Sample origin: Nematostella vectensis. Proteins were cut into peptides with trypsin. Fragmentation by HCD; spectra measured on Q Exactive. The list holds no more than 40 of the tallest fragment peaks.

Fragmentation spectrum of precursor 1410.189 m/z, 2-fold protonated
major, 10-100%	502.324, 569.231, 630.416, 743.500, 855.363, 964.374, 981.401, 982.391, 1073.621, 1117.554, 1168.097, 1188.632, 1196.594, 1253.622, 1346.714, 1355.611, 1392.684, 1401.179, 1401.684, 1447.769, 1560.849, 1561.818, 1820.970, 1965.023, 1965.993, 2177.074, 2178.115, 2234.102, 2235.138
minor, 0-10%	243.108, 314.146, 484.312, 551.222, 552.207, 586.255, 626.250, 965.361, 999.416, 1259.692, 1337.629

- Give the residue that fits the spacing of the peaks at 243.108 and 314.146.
  The gap equals 71.038 and corresponds to alanine (A), which has a residue mass of 71.037.

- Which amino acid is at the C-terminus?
  Lysine, i.e. K.

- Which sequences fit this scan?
  GANANGTGPDGSPYITSADNSEIKELLK
Estimated probability: 0.99

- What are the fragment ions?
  {"243.11": "b(3)", "314.15": "b(4)", "484.31": "y(4)-18", "502.32": "y(4)", "569.23": "b(7)-17", "586.26": "b(7)", "626.25": "b(8)-17", "630.42": "y(5)", "743.50": "y(6)", "855.36": "b(10)", "981.40": "b(12)-18", "982.39": "b(12)-17", "999.42": "b(12)", "1073.62": "y(9)", "1117.55": "y(21)^2", "1168.10": "y(22)^2", "1188.63": "y(10)", "1196.59": "y(23)^2", "1253.62": "y(24)^2", "1259.69": "y(11)", "1337.63": "y(26)-17^2", "1346.71": "y(12)", "1355.61": "b(15)-17", "1401.18": "precursor-18^2", "1401.68": "precursor-17^2", "1447.77": "y(13)", "1560.85": "y(14)", "1820.97": "y(16)", "1965.02": "y(18)", "2177.07": "y(20)", "2234.10": "y(21)"}

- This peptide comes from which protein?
  Myotrophin (NEMVEDRAFT_v1g241764, A7RZH7), residues 91 to 118.

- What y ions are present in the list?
  y4, y5, y6, y9, y10, y11, y12, y13, y14, y16, y18, y20, y21, y22, y23 and y24.